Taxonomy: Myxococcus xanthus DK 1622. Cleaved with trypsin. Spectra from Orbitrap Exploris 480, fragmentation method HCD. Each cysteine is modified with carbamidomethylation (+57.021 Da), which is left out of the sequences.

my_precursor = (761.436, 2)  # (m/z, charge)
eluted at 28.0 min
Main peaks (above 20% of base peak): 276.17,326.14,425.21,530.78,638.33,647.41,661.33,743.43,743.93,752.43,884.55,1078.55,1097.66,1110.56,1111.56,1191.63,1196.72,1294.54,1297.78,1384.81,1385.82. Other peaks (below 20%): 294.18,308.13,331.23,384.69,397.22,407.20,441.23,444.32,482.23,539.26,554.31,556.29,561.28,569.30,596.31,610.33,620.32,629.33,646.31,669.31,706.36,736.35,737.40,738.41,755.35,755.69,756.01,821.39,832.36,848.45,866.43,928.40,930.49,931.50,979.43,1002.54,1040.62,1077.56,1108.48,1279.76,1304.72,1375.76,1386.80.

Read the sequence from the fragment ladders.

Precursor at m/z 761.436 and 2+, hence neutral mass 1520.857 Da.

y series | from C-terminus | start H2O + H+ (19.018):
y(n) 331.23: +312.21 = tentatively R + R
y(n) 444.32: +113.09 = L/I
y(n) 884.55: +440.23 = a gap of unknown composition
y(n) 1040.62: +156.07 = maybe G + V; order not shown
y(n) 1097.66: +57.04 = G
y(n) 1196.72: +99.06 = V
y(n) 1297.78: +101.06 = T
y(n) 1384.81: +87.03 = S
Spacing between the final y ion and MH+: 137.05 = H

Here is the b series, read from the N-terminus and starting from a proton (1.007):
b(n) 326.14: +325.13 = a gap of unknown composition
b(n) 425.21: +99.07 = V
b(n) 482.23: +57.02 = G
b(n) 539.26: +57.03 = G
b(n) 638.33: +99.07 = V
b(n) 848.45: +210.12 = maybe L/I + P; order not shown
b(n) 1078.55: +230.10 = maybe E + T, or M + V; order not shown
b(n) 1191.63: +113.08 = L/I
b(n) 1304.72: +113.09 = L/I
b(n) 1375.76: +71.04 = A
The last b ion falls 128.09 short of MH+ minus water, which corresponds to K

What the steps support is HSTVGGV[gap 210.12][gap 230.10]LLAK; they leave the rest open. L = Leu or Ile.

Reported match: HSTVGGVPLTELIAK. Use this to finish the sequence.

PL weighs 210.137, for the gap of 210.12.
TE weighs 230.090, for the gap of 230.10.
Its calculated mass is 1520.856 Da, and the precursor gives 1520.857.

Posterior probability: 0.99
Annotated peaks: [(752.43, "prec-H2O^2+"), (884.55, "y8"), (638.33, "b7"), (1297.78, "y13"), (1097.66, "y11"), (1385.82, "y14 isotope"), (1078.55, "b11"), (1384.81, "y14"), (1191.63, "b12"), (1196.72, "y12"), (425.21, "b4"), (530.78, "b11-H2O^2+"), (326.14, "b3"), (620.32, "b7-H2O"), (308.13, "b3-H2O"), (1304.72, "b13"), (331.23, "y3"), (407.20, "b4-H2O"), (1040.62, "y10"), (610.33, "a7"), (444.32, "y4"), (482.23, "b5"), (596.31, "b12^2+"), (441.23, "int. PLTE"), (1279.76, "y13-H2O"), (931.50, "b10-H2O"), (1375.76, "b14"), (539.26, "b6"), (848.45, "b9")]